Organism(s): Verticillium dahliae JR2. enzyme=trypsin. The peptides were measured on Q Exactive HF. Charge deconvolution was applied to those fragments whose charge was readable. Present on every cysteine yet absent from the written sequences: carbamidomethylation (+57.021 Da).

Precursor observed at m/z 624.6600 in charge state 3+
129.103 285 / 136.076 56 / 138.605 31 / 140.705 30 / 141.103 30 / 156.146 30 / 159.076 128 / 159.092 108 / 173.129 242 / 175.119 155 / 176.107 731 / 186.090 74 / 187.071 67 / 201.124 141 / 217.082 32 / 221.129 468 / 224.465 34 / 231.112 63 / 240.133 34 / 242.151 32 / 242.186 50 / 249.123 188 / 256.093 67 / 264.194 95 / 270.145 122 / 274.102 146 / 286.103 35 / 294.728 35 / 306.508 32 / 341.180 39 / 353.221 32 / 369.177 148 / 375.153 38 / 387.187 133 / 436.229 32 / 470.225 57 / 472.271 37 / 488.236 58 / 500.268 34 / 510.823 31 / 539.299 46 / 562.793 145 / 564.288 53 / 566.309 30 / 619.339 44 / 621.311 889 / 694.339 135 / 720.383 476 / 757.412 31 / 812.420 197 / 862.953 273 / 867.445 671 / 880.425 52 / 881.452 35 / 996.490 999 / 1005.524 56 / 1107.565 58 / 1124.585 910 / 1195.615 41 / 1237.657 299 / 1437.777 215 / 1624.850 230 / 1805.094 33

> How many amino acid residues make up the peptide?
Its length is 16 residues.

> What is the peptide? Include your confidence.
FTGESLIKEFVGQNFR - near certain, 99%

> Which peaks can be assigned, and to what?
159.08,internal TG
173.13,internal SL-CO
175.12,y1
187.07,internal GE
201.12,internal SL
217.08,internal ES
221.13,a2
231.11,b2-H2O
242.19,internal IK
249.12,b2
256.09,internal GES-H2O
274.10,internal GES
375.15,internal TGES
387.19,internal GESL
436.23,y3
562.79,y9++
564.29,y4
619.34,y10++
621.31,y5
720.38,y6
812.42,y14++
862.95,y15++
867.45,y7
996.49,y8
1005.52,b9
1107.57,y9-NH3
1124.59,y9
1237.66,y10
1437.78,y12

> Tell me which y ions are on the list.
y1, y3, y4, y5, y6, y7, y8, y9, y10, y12, y14 and y15.

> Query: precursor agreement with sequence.
m/z (calc) = 624.6599; error = +0.2 ppm.

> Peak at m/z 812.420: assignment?
m/z 812.420 is identified as y14++, representing the last 14 residues (GESLIKEFVGQNFR), charge 2+.